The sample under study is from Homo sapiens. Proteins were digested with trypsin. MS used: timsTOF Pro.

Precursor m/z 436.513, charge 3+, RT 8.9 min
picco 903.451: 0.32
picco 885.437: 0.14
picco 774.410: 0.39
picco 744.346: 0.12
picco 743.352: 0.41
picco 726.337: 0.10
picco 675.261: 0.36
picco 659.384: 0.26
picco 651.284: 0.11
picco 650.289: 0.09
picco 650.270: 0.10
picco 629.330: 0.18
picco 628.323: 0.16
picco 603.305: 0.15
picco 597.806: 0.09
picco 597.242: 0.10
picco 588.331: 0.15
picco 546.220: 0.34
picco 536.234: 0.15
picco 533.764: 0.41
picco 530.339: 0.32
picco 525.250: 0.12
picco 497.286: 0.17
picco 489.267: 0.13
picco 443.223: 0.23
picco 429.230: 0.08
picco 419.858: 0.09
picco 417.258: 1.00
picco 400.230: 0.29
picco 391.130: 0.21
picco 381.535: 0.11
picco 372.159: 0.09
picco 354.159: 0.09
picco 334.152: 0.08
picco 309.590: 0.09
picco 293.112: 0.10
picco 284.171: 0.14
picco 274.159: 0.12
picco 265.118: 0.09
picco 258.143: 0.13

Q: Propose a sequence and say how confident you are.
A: C[+71.0371]DTC[+71.0371]DMNVHK (99%)

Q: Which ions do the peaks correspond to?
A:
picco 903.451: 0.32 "none"
picco 885.437: 0.14 "none"
picco 774.410: 0.39 "none"
picco 744.346: 0.12 "none"
picco 743.352: 0.41 "y6"
picco 726.337: 0.10 "y6-NH3"
picco 675.261: 0.36 "none"
picco 659.384: 0.26 "none"
picco 651.284: 0.11 "none"
picco 650.289: 0.09 "none"
picco 650.270: 0.10 "none"
picco 629.330: 0.18 "none"
picco 628.323: 0.16 "y5"
picco 603.305: 0.15 "none"
picco 597.806: 0.09 "none"
picco 597.242: 0.10 "none"
picco 588.331: 0.15 "none"
picco 546.220: 0.34 "none"
picco 536.234: 0.15 "none"
picco 533.764: 0.41 "none"
picco 530.339: 0.32 "none"
picco 525.250: 0.12 "none"
picco 497.286: 0.17 "y4"
picco 489.267: 0.13 "none"
picco 443.223: 0.23 "none"
picco 429.230: 0.08 "none"
picco 419.858: 0.09 "none"
picco 417.258: 1.00 "none"
picco 400.230: 0.29 "none"
picco 391.130: 0.21 "b3"
picco 381.535: 0.11 "none"
picco 372.159: 0.09 "none"
picco 354.159: 0.09 "none"
picco 334.152: 0.08 "none"
picco 309.590: 0.09 "none"
picco 293.112: 0.10 "none"
picco 284.171: 0.14 "y2"
picco 274.159: 0.12 "none"
picco 265.118: 0.09 "none"
picco 258.143: 0.13 "none"
Looks chimeric with: NKYEDEINKR, 3+, precursor 436.89. Ions: y3 417.26, y4 530.34, y5 659.38, y6 774.41, y7 903.45